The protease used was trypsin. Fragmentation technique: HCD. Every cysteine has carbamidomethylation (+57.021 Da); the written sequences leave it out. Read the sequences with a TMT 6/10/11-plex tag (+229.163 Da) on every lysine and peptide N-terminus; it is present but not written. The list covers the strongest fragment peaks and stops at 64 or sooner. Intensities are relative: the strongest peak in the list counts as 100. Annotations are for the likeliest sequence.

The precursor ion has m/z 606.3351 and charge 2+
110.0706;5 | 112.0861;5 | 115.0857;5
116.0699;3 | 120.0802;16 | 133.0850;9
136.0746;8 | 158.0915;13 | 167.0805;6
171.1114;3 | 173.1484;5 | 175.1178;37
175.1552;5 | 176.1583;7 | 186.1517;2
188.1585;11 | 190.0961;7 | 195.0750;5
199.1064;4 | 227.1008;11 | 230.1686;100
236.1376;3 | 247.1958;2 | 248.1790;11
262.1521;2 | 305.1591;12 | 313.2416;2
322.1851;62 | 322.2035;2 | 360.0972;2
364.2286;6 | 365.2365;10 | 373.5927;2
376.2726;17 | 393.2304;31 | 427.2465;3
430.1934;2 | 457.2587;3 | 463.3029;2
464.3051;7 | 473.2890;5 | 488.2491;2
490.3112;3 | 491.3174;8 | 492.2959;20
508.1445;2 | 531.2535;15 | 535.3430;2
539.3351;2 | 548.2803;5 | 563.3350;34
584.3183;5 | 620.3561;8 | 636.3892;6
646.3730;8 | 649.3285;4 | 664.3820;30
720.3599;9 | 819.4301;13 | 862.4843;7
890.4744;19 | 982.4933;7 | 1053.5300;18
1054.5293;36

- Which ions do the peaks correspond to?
  175.1178 -> y_1 +R | 322.1851 -> y_2 +F | 548.2803 -> y_4 +PE | 649.3285 -> y_5 +T | 720.3599 -> y_6 +A | 819.4301 -> y_7 +V | 393.2304 -> b_1 +Y | 492.2959 -> b_2 +V | 563.3350 -> b_3 +A | 664.3820 -> b_4 +T | 890.4744 -> b_6 +PE | 158.0915 -> y_1-17 | 305.1591 -> y_2-17 | 531.2535 -> y_4-17 | 646.3730 -> b_4-18 | 365.2365 -> a_1 | 464.3051 -> a_2 | 535.3430 -> a_3 | 636.3892 -> a_4 | 862.4843 -> a_6 | 171.1114 -> internal VA | 199.1064 -> internal TP | 227.1008 -> internal PE | 112.0861 -> R-17 immonium | 120.0802 -> F immonium | 136.0746 -> Y immonium | 230.1686 -> intact tag

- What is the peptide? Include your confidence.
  {"YVATPEFR": "99%"}